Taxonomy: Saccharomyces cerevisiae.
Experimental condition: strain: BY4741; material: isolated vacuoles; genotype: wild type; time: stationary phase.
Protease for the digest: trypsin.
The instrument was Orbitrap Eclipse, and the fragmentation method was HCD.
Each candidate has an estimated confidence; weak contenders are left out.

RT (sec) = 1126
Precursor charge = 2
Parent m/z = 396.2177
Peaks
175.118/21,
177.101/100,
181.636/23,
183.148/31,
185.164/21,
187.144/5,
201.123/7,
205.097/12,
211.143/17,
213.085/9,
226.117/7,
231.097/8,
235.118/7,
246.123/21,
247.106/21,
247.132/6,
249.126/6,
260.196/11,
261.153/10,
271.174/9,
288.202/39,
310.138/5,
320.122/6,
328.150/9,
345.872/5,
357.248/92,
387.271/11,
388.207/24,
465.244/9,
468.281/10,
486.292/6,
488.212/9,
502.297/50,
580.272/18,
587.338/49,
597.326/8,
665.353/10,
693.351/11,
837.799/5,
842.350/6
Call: GFTEPIK
Assignment confidence: very likely
Modified residues: none | Elemental formula: C37H58N8O11 | Calculated monoisotopic mass: 790.4225 Da | Error: -2.1 ppm | Share of listed intensity explained: 40% | Bonds covered: 4 of 6 | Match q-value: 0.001 | From protein: Protein kinase MCK1 (MCK1, P21965) | Neutral mass: 790.421 Da
Annotated peaks: 177.101 a2; 205.097 b2; 260.196 y2; 310.138 int TEP-H2O; 328.150 int TEP; 357.248 y3; 468.281 y4-H2O; 486.292 y4; 587.338 y5